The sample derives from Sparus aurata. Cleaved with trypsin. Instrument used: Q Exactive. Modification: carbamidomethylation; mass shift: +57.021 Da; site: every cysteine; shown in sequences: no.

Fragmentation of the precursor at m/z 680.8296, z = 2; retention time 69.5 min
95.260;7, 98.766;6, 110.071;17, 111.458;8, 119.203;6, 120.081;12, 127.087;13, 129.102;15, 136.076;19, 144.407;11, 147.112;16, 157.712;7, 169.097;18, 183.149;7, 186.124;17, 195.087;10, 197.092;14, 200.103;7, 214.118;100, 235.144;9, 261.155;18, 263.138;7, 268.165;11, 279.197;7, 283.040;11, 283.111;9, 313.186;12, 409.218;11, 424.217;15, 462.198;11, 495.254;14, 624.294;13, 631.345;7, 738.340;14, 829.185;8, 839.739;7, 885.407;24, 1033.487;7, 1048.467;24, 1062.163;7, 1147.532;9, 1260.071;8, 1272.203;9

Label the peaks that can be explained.
y1 +K 147.112, y3 +GG 261.155, y4 +Y 424.217, y5 +A 495.254, y6 +E 624.294, y7 +N 738.340, y8 +F 885.407, y9 +Y 1048.467, y10 +V 1147.532, b2 +VN 214.118, b3 +V 313.186, y1-H2O 129.102, b2-NH3 197.092, a2 186.124, int(VY-CO) 235.144, int(VY) 263.138, int(FNEA) 462.198, F immonium 120.081, Y immonium 136.076

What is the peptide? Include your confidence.
VNVYFNEAYGGK
ID confidence: 99%
Competing matches: none close

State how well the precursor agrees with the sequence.
Theoretical m/z = 680.8302, thus error = -0.9 ppm.